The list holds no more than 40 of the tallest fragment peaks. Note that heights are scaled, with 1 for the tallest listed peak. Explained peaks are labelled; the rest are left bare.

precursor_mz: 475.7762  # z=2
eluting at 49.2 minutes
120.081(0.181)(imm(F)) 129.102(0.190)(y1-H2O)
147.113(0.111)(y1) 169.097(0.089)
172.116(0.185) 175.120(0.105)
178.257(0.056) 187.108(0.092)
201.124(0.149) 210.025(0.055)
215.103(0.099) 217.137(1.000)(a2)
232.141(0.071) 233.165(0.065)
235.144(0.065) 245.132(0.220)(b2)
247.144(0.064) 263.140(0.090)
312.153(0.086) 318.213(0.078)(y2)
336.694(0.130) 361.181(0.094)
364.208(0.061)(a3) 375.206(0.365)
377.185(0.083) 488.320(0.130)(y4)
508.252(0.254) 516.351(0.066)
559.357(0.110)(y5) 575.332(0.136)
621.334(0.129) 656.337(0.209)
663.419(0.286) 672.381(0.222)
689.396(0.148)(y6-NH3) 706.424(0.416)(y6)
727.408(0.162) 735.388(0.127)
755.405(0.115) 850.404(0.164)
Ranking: {"MIFAGIK[+43.0058]K": "90%"}
Elemental formula: C44H75N11O10S
Precursor mass error: -4.3 ppm
Matched intensity: 41%
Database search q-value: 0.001
Precursor neutral mass: 949.538 Da

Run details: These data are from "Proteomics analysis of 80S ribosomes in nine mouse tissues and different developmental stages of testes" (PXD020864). Species of origin: Mus musculus. Conditions of this sample: material: kidney; time: adult; extract: 80S ribosome (monosome) proteins. Digest: trypsin. Mass spectrometer: Orbitrap Fusion Lumos. Fragmentation method: HCD.